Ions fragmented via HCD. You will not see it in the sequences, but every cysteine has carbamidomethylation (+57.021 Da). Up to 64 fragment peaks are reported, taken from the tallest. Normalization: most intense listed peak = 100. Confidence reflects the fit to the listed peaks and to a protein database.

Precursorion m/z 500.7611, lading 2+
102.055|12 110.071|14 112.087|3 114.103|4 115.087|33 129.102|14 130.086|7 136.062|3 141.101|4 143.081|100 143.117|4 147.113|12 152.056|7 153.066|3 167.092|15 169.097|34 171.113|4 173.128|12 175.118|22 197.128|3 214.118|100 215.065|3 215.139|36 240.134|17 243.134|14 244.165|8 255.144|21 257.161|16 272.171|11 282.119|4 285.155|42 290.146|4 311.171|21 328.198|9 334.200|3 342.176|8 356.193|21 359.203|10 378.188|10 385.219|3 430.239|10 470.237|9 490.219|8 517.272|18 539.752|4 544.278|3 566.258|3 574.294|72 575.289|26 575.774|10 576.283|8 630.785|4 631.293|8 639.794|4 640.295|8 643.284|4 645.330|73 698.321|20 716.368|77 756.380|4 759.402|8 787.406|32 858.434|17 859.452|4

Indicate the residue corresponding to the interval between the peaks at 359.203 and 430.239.
Spacing 71.036 -> alanine (A), residue mass 71.037.

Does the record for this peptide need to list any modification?
No, none.

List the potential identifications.
AAAAAAGSASPR
Chance of being right: 0.99

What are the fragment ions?
ion	m/z
b3	214.118
b2	143.081
y8	716.368
y7	645.330
y6	574.294
b4	285.155
a2	115.087
y9	787.406
y1	175.118
b5	356.193
y2-NH3	255.144
y5	517.272
y10	858.434
a4	257.161
y2	272.171
y4	430.239
y3	359.203
a5	328.198
y3-NH3	342.176
immonium R-NH3	112.087

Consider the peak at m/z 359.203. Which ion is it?
The peak at m/z 359.203 belongs to y3, i.e. the last 3 residues (SPR), charge 1+.

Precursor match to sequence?
The theoretical value, m/z 500.7622, yields a relative error of -2.1 ppm.

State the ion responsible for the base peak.
m/z: 214.118 | Ion: b3 | Description: the first 3 residues (AAA), charge 1+

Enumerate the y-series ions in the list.
y1, y2, y3, y4, y5, y6, y7, y8, y9 and y10.